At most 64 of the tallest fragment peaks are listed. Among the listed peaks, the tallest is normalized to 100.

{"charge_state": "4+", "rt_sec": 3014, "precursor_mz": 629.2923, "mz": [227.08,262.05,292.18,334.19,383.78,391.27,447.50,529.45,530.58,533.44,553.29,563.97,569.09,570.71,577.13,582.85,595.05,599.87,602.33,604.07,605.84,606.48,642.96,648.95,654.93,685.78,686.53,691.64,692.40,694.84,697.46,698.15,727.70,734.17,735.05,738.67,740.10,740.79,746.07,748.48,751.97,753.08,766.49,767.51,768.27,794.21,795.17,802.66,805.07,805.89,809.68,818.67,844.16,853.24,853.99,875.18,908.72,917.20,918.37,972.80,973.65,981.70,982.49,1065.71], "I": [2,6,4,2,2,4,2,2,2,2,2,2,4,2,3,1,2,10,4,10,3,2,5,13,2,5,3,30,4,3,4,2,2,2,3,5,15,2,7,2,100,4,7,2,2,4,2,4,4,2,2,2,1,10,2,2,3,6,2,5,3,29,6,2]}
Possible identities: {"TC[Carbamidomethyl]YQEQTQSHVSWLC[Carbamidomethyl]SKPFK": "99%"}
Mods: carbamidomethylation on C2 and carbamidomethylation on C15
Calculated monoisotopic mass: 2513.1468 Da
Precursor mass error: -2.7 ppm
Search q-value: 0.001
Observed mass: 2513.140 Da
Labelled peaks:
  391.27 y3+
  606.48 y5+
  766.49 y6+
  694.84 y11++
  738.67 y12++
  802.66 y13++
  853.24 y14++
  917.20 y15++
  981.70 y16++
  751.97 y18+++
  262.05 b2+
  748.48 y6-H2O+
  648.95 y16-H2O+++
  691.64 y17-H2O+++
  767.51 y6+ M+1

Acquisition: The study's record names Mus musculus and Rattus norvegicus. Sample details: material: brain membrane fraction; treatment: affinity purification with anti-NRX3; method: Orbitrap Elite, CID top10. The digest was prepared with trypsin. How were the ions fragmented? By CID. Fragment m/z values are accurate only to about 0.5.